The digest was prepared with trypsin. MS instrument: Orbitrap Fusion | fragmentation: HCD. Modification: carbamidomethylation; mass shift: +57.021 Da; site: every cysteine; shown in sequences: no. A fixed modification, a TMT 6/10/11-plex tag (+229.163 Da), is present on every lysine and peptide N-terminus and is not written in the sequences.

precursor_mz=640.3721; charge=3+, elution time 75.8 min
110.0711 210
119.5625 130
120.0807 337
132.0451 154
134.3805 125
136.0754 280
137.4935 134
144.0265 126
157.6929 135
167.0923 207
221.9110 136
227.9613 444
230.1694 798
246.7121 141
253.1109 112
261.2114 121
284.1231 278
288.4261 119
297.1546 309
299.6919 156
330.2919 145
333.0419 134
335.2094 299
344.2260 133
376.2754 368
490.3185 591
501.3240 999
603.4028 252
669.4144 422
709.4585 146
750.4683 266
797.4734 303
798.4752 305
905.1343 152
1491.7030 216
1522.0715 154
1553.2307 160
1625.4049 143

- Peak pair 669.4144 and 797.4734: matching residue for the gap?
  Measured gap 128.0590 versus residue mass 128.0586: a match to glutamine (Q).

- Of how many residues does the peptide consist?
  It contains 14 residues.

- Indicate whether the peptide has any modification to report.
  No.

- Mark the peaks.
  [(376.2754, "y1"), (490.3185, "y2"), (603.4028, "y3"), (750.4683, "y4"), (501.3240, "b3"), (669.4144, "b5"), (797.4734, "b6"), (297.1546, "internal-PAQ"), (120.0807, "imm F"), (230.1694, "cleaved tag"), (798.4752, "b6 M+1")]

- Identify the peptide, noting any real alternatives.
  {"GLTPAQAETAFLNK": "high"}

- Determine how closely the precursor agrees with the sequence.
  Since the calculated m/z is 640.3716, the error works out to +0.8 ppm.

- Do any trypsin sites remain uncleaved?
  It has none.

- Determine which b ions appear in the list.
  b3, b5 and b6.